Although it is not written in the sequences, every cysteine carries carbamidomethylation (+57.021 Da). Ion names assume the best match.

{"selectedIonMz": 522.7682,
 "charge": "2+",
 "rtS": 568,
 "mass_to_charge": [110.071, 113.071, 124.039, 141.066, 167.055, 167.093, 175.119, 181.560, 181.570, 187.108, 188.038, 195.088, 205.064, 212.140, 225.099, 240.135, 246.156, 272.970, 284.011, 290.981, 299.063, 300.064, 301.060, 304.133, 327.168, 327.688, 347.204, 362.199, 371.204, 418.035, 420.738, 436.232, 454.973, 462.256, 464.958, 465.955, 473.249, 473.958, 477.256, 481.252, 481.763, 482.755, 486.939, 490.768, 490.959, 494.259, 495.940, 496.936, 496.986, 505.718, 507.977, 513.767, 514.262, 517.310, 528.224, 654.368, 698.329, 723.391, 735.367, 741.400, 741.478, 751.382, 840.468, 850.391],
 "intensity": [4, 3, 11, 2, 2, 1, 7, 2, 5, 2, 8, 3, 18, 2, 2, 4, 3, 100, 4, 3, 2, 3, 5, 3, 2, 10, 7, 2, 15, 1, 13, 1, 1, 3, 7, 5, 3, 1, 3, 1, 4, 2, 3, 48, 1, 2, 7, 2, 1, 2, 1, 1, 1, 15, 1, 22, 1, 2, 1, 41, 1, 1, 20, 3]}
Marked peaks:
175.119 → y1
246.156 → y2
347.204 → y3
517.310 → y4
654.368 → y5
327.688 → y5++
741.400 → y6
371.204 → y6++
840.468 → y7
420.738 → y7++
494.259 → y8++
205.064 → b2
304.133 → b3
528.224 → b5
698.329 → b6
723.391 → y6-H2O
362.199 → y6-H2O++
462.256 → y8-CH4SO++
141.066 → b2-CH4SO
240.135 → b3-CH4SO
327.168 → b4-CH4SO
490.768 → p-CH4SO++
187.108 → internal-VS
225.099 → internal-SH
110.071 → Imm-H
Peptide call: GM[Oxidation]VSHK[Acetyl]TAR
Assignment confidence: very high
Precursor mass error: +3.5 ppm; Share of listed intensity explained: 55%; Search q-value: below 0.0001; Observed mass: 1043.522 Da; Residues the ladder does not order: none

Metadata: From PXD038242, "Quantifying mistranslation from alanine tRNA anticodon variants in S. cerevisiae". The sample material stems from Saccharomyces cerevisiae. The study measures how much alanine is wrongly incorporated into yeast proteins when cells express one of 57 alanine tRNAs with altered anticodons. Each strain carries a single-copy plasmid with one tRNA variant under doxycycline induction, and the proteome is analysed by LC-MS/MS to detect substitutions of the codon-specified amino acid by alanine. Conditions of this sample: material: cells; medium: medium lacking leucine and uracil. Peptides were generated by digestion with trypsin. Fragmentation by HCD; spectra measured on Orbitrap Eclipse.